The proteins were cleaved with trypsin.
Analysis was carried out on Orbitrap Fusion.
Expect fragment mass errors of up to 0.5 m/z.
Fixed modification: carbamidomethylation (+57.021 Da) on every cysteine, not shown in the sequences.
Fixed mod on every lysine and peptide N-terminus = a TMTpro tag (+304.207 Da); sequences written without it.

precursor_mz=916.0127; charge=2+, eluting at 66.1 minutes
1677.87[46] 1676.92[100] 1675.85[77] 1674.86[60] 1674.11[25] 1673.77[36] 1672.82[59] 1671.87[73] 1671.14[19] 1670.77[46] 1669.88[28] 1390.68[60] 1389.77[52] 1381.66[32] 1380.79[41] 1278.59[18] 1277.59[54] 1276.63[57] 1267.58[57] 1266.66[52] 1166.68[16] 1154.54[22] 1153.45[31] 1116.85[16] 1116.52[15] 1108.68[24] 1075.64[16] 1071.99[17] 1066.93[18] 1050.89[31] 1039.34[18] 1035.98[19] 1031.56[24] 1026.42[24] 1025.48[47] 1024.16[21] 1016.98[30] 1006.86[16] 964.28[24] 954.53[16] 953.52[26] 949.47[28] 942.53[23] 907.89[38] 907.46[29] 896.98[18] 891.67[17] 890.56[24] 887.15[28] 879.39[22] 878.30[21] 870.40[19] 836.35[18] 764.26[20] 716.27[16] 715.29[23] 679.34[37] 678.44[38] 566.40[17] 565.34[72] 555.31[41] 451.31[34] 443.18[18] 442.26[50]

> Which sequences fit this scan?
HICYFQINK [0.99]

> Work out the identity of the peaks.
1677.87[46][?] 1676.92[100][?] 1675.85[77][?] 1674.86[60][?] 1674.11[25][?] 1673.77[36][?] 1672.82[59][?] 1671.87[73][?] 1671.14[19][?] 1670.77[46][?] 1669.88[28][?] 1390.68[60][?] 1389.77[52][y8] 1381.66[32][b8 iso1] 1380.79[41][b8] 1278.59[18][?] 1277.59[54][y7 iso1] 1276.63[57][y7] 1267.58[57][?] 1266.66[52][b7] 1166.68[16][?] 1154.54[22][b6 iso1] 1153.45[31][b6] 1116.85[16][?] 1116.52[15][y6] 1108.68[24][?] 1075.64[16][?] 1071.99[17][?] 1066.93[18][?] 1050.89[31][?] 1039.34[18][?] 1035.98[19][?] 1031.56[24][?] 1026.42[24][b5 iso1] 1025.48[47][b5] 1024.16[21][?] 1016.98[30][?] 1006.86[16][?] 964.28[24][?] 954.53[16][y5 iso1] 953.52[26][y5] 949.47[28][?] 942.53[23][?] 907.89[38][?] 907.46[29][?] 896.98[18][?] 891.67[17][?] 890.56[24][?] 887.15[28][?] 879.39[22][?] 878.30[21][b4] 870.40[19][?] 836.35[18][?] 764.26[20][?] 716.27[16][?] 715.29[23][b3] 679.34[37][?] 678.44[38][y3] 566.40[17][y2 iso1] 565.34[72][y2] 555.31[41][b2] 451.31[34][y1] 443.18[18][b1 iso1] 442.26[50][b1]